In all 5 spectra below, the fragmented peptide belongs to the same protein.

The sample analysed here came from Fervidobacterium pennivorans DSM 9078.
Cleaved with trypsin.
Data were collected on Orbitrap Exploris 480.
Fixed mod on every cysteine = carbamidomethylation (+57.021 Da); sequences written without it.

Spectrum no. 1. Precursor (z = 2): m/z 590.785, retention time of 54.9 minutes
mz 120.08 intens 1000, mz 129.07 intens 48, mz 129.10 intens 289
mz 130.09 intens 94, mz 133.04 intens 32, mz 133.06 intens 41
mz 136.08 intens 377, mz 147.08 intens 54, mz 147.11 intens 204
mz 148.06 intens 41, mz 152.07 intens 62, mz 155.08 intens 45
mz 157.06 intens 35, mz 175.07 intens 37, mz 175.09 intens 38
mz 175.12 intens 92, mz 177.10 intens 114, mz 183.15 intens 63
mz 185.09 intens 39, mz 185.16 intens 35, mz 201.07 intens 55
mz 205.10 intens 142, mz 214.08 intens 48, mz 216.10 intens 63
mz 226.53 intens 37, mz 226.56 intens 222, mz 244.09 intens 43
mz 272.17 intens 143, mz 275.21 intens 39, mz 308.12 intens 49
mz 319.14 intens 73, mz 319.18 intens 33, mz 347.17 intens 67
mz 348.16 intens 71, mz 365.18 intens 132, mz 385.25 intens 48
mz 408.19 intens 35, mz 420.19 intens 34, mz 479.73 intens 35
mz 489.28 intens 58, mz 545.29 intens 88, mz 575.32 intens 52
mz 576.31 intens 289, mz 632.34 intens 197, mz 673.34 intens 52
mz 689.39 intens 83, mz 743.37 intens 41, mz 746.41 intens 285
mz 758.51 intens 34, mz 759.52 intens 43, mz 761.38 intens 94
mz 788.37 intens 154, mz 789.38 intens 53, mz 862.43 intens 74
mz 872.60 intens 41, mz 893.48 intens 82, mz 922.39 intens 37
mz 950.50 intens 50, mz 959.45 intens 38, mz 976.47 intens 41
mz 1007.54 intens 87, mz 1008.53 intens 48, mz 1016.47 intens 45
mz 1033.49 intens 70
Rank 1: FGNTEGPIW(diox)K - highly likely
Interpreted peaks: 120.08 is F immonium; 129.10 is y1-H2O; 130.09 is y1-NH3; 147.11 is y1; 155.08 is GP internal; 177.10 is a2; 205.10 is b2; 216.10 is NT internal; 319.14 is b3; 347.17 is y2-H2O; 348.16 is y2-NH3; 365.18 is y2; 420.19 is b4; 479.73 is y8-H2O 2+; 575.32 is y4; 632.34 is y5; 743.37 is y6-H2O; 761.38 is y6; 862.43 is y7; 959.45 is y8-NH3; 976.47 is y8; 1016.47 is y9-NH3; 1033.49 is y9

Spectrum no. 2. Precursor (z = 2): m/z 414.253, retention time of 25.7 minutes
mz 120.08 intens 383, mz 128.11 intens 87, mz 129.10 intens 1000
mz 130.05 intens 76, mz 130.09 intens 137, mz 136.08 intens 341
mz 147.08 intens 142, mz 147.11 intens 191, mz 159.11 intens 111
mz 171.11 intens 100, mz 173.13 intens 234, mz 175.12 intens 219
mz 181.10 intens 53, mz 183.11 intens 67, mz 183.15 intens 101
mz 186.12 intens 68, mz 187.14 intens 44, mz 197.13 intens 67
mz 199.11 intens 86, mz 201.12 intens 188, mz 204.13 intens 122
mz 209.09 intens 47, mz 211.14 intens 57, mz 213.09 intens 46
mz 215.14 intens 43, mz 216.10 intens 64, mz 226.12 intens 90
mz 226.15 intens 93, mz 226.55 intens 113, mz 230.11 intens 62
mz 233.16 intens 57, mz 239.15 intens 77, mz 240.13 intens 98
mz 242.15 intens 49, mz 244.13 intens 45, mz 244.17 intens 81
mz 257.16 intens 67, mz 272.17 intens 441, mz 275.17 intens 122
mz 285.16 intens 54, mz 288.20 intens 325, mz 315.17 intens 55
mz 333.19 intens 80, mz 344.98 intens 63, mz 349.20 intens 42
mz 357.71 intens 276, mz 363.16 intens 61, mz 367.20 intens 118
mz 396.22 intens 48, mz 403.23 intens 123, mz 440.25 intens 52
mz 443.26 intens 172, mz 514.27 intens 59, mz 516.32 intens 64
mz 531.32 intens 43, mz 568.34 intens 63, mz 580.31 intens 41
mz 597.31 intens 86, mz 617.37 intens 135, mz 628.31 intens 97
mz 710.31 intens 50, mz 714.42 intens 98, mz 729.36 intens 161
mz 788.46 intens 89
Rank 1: LPTIQKQ - almost certain
Interpreted peaks: 130.05 is y1-NH3; 147.08 is y1; 183.15 is a2; 211.14 is b2; 257.16 is y2-H2O; 275.17 is y2; 349.20 is y6-NH3 2+; 357.71 is y6 2+; 403.23 is y3; 516.32 is y4; 617.37 is y5; 714.42 is y6

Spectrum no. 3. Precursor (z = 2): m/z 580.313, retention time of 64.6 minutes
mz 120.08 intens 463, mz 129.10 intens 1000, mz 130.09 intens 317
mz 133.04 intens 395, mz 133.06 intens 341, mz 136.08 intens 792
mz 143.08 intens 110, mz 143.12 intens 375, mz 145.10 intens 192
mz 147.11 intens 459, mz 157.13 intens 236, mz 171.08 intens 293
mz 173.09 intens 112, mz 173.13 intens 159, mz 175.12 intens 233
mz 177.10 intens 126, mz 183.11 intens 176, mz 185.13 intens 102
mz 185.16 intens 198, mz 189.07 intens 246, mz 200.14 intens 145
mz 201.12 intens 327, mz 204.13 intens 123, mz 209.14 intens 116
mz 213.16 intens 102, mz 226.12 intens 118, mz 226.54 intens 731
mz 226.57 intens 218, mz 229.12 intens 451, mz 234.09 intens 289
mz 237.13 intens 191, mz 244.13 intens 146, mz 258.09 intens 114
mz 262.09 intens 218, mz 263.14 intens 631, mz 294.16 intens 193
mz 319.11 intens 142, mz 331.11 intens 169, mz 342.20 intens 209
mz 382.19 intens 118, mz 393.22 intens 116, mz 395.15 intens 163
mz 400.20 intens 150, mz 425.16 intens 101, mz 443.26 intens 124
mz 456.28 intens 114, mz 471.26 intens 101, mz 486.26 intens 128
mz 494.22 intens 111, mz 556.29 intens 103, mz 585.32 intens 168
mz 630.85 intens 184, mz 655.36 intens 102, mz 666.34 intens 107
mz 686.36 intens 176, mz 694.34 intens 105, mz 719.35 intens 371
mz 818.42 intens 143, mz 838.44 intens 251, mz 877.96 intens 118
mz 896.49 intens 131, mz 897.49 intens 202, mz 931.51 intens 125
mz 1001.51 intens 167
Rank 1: LDLVDKLETN - almost certain
Interpreted peaks: 133.06 is y1; 201.12 is a2; 229.12 is b2; 294.16 is y5-NH3 2+; 342.20 is b3; 556.29 is b5; 719.35 is y6; 818.42 is y7; 931.51 is y8

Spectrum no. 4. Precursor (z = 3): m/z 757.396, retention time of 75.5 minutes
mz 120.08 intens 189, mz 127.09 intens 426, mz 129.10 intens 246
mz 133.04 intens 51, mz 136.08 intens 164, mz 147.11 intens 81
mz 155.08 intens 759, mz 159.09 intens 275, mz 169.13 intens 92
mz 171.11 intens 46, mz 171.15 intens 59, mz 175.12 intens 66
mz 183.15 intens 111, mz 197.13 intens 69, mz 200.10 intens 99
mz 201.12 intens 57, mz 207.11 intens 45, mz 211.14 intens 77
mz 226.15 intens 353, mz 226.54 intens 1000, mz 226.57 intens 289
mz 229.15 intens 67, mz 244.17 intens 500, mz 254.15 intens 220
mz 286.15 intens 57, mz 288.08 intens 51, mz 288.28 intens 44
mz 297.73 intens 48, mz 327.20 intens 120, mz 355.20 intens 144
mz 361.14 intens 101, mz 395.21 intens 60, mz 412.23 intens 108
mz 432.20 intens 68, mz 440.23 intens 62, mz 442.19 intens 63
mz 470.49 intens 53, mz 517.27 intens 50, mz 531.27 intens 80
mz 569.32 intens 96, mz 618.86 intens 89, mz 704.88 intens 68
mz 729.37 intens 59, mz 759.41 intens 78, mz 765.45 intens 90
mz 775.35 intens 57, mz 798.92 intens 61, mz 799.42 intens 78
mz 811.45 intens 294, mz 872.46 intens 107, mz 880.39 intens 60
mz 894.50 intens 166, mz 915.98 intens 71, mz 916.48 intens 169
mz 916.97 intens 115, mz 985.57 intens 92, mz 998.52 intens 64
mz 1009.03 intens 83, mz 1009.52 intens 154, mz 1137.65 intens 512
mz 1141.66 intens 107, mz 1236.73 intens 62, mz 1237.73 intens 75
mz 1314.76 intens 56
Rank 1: GPVWSFSTGDVPTKPELVEPK - almost certain
Interpreted peaks: 120.08 is F immonium; 127.09 is a2; 129.10 is y1-H2O; 147.11 is y1; 155.08 is b2; 159.09 is W immonium; 169.13 is PV-CO internal; 197.13 is PV internal; 226.15 is a3; 244.17 is y2; 254.15 is b3; 286.15 is VW internal; 327.20 is PTK internal; 355.20 is y3-H2O; 361.14 is STGD internal; 412.23 is a4; 440.23 is b4; 618.86 is y11 2+; 704.88 is y13 2+; 798.92 is y15 2+; 799.42 is y15 2+ isotope; 811.45 is y7; 872.46 is y16 2+; 915.98 is y17 2+; 1009.03 is y18 2+; 1009.52 is y18 2+ isotope; 1137.65 is y10; 1236.73 is y11; 1237.73 is y11 isotope

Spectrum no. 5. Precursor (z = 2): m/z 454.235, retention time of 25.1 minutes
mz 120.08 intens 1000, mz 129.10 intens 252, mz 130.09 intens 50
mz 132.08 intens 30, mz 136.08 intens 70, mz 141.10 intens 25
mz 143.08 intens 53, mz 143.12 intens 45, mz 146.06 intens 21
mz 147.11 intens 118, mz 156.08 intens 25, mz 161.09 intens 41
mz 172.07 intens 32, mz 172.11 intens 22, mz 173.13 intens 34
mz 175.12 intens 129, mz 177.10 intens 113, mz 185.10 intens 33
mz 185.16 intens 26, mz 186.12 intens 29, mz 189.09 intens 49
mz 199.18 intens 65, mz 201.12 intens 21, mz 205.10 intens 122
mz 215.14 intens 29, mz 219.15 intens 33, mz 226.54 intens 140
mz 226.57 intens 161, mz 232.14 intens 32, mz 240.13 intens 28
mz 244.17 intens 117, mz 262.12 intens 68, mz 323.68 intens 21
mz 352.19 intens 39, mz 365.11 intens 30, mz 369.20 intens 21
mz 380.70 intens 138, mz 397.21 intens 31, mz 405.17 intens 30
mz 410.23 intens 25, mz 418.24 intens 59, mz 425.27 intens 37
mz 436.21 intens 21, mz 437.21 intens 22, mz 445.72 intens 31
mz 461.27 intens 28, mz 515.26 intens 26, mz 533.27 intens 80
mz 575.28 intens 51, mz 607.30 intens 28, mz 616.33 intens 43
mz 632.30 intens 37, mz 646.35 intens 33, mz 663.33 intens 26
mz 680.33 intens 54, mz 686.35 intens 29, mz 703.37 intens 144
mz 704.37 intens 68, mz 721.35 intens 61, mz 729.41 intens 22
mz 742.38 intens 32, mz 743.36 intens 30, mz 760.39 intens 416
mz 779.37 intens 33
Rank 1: FGGLDRDK - almost certain
Interpreted peaks: 120.08 is F immonium; 129.10 is y1-H2O; 130.09 is y1-NH3; 147.11 is y1; 177.10 is a2; 205.10 is b2; 262.12 is b3; 323.68 is y5 2+; 352.19 is y6 2+; 380.70 is y7 2+; 418.24 is y3; 445.72 is parent-NH3 2+; 515.26 is y4-H2O; 533.27 is y4; 646.35 is y5; 686.35 is y6-NH3; 703.37 is y6; 742.38 is y7-H2O; 743.36 is y7-NH3; 760.39 is y7

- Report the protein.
  Fibronectin type-III domain-containing protein (Ferpe_1845, H9UEF3).

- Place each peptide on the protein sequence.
  GPVWSFSTGDVPTKPELVEPK (365-385), FGNTEGPIWK (631-640), LDLVDKLETN (687-696), LPTIQKQ (733-739), FGGLDRDK (913-920).

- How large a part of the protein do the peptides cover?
  5% (56 of 1131 residues).